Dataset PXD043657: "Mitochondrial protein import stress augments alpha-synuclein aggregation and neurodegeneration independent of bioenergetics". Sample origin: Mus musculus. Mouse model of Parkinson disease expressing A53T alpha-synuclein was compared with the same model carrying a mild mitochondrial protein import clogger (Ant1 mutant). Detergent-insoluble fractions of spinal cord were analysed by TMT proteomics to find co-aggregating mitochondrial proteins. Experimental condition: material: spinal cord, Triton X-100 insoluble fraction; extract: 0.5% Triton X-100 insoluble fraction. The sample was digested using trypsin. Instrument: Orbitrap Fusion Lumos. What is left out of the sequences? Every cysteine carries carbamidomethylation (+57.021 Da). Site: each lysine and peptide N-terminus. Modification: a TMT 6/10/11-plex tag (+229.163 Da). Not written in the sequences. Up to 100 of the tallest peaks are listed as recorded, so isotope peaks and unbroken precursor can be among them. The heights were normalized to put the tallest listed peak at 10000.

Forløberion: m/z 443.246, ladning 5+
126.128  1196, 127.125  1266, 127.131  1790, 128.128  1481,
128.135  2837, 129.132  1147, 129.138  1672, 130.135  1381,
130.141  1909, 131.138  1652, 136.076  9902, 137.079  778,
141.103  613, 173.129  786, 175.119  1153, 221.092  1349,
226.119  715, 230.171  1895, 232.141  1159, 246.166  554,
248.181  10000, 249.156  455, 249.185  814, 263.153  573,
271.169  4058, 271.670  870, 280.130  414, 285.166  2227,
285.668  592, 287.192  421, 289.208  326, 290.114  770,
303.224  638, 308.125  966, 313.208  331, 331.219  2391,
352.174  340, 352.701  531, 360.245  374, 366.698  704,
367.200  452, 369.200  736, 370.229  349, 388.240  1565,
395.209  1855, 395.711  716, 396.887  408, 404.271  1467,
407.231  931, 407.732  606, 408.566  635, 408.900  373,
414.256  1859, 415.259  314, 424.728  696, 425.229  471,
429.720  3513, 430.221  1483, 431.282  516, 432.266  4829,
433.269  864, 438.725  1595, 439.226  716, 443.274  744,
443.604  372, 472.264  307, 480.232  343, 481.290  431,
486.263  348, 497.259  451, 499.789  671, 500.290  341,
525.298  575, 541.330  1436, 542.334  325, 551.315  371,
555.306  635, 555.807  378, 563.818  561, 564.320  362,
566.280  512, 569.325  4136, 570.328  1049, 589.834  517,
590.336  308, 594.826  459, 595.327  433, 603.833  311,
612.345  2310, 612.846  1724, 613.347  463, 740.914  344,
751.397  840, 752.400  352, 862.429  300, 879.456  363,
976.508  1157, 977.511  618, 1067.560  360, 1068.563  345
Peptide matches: unassigned
Precursor neutral mass: 2211.194 Da